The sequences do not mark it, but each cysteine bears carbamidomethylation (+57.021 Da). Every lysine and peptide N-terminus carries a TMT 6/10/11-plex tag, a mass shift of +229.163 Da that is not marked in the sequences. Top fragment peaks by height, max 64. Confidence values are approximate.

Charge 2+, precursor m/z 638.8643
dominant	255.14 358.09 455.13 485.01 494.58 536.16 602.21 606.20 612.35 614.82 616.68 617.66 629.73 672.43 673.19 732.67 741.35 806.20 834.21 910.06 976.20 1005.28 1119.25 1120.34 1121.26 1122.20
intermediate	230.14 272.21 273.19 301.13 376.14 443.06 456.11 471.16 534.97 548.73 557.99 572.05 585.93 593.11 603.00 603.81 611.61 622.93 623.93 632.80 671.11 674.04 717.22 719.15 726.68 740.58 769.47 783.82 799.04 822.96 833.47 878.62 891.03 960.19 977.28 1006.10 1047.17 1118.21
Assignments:
- 272.21: y2
- 606.20: y5
- 719.15: y6
- 806.20: y7
- 976.20: y9
- 301.13: b1
- 358.09: b2
- 471.16: b3
- 557.99: b4
- 671.11: b5
- 834.21: b6
- 1005.28: b8
- 443.06: y4 or a3
- 629.73: parent-H2O++
- 977.28: y9 iso1
- 1006.10: b8 iso1
Candidate: AGLSLYGNPR, secure, 99%
Modifications: only the fixed ones; Molecular formula: C54[13C]4H94N15[15N]O16; Error: +0.2 ppm; Share of listed intensity explained: 28%; Backbone bonds with an ion: 7 of 9; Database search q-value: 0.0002; Neutral mass: 1275.714 Da; Residues the ladder does not order: G7-N8, P9-R10

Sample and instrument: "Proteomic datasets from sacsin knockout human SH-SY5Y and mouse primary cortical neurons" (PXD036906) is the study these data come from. Source species: Mus musculus. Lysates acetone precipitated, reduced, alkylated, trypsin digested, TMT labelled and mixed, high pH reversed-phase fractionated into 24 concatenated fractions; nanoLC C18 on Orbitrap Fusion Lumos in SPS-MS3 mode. Protease for the digest: trypsin. Fragmentation technique: CID. Fragment masses are of low resolution, good to about 0.5 m/z.